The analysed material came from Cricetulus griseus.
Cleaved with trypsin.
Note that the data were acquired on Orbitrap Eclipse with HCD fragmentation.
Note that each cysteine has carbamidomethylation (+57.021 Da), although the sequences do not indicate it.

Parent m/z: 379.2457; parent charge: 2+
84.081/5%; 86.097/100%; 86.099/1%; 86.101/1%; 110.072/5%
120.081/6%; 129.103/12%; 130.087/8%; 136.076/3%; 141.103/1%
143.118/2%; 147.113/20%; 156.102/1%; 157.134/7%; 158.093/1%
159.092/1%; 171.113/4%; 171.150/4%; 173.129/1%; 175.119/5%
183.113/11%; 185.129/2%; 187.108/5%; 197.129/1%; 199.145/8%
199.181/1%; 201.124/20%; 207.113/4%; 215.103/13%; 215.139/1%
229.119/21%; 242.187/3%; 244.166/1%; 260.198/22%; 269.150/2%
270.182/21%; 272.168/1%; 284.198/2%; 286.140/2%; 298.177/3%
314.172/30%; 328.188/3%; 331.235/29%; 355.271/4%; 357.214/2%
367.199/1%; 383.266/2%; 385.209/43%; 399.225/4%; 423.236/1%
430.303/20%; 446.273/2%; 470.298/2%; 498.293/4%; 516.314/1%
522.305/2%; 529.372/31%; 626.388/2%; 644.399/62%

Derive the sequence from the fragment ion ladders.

Precursor: m/z 379.2457; charge: 2+; neutral mass: 756.477 Da.

y ions: C-terminus first, starting mass water plus a proton (19.018):
y1 147.113: +128.095 = K
y2 260.198: +113.085 = L/I
y3 331.235: +71.037 = A
y4 430.303: +99.068 = V
y5 529.372: +99.069 = V
y6 644.399: +115.027 = D
Last y ion to whole peptide (MH+): 113.09 = L/I

Starting from a proton (1.007), the b series reads from the N-terminus:
b2 229.119: +228.112 = a mass that would fit D + L/I, or E + V, or M + P
b3 328.188: +99.069 = V
b5 498.293: +170.105 = a mass that would fit A + V, or G + L/I
Between the last b ion and the whole peptide (MH+ - H2O): 241.18 = a mass that would fit K + L/I

IDVVAIK, calculated mass 756.475 Da, is the peptide that was matched. These steps cannot tell L from I.

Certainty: 0.99
Matched peaks: 86.097 imm(L/I), 644.399 y6, 385.209 int. DVVA, 529.372 y5, 314.172 int. DVV, 331.235 y3, 260.198 y2, 270.182 int. VVA, 229.119 b2, 147.113 y1, 201.124 a2, 430.303 y4, 215.103 int. DV, 129.103 y1-H2O, 130.087 y1-NH3, 199.145 int. VV, 157.134 int. AI-CO, 84.081 imm(K-NH3), 187.108 int. DV-CO, 171.150 int. VV-CO, 171.113 int. VA, 498.293 b5, 328.188 b3, 242.187 y2-H2O, 284.198 int. VAI, 185.129 int. AI, 383.266 int. VVAI, 470.298 a5, 143.118 int. VA-CO, 626.388 y6-H2O